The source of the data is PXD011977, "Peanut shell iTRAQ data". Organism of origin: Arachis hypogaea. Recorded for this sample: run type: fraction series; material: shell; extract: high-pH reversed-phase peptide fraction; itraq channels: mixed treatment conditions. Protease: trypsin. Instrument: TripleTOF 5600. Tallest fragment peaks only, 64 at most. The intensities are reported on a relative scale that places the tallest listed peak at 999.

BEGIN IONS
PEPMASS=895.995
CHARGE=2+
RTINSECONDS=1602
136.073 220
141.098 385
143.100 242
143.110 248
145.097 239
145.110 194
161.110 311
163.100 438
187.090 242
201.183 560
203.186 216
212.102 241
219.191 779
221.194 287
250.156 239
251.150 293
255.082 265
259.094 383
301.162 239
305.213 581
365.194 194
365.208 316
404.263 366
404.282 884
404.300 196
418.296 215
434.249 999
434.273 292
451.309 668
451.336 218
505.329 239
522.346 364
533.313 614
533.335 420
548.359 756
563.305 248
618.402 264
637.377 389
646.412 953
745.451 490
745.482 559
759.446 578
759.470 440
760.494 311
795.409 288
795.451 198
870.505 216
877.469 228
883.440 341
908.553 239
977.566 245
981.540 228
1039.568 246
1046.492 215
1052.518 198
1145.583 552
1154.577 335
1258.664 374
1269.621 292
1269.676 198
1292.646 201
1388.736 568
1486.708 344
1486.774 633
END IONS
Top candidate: (itraq8)-EVIVYMDDAK(itraq8), probability 99%
Modified residues: an iTRAQ 8-plex tag on the N-terminus and an iTRAQ 8-plex tag on K10
Molecular formula: C66[13C]14H131N17[15N]2O24S
Theoretical neutral mass: 1789.9745 Da
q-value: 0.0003
Neutral mass: 1789.975 Da
Order not fixed by the main ion series: none
Peak annotations: 434.249 is b1; 646.412 is b3; 451.309 is y1; 533.313 is b2; 745.482 is b4; 1145.583 is y7; 637.377 is y3; 1258.664 is y8; 522.346 is y2; 883.440 is y5; 1154.577 is b7; 1269.621 is b8; 618.402 is a3; 1039.568 is b6; 505.329 is a2; 908.553 is b5; 136.073 is immonium Y; 1046.492 is y6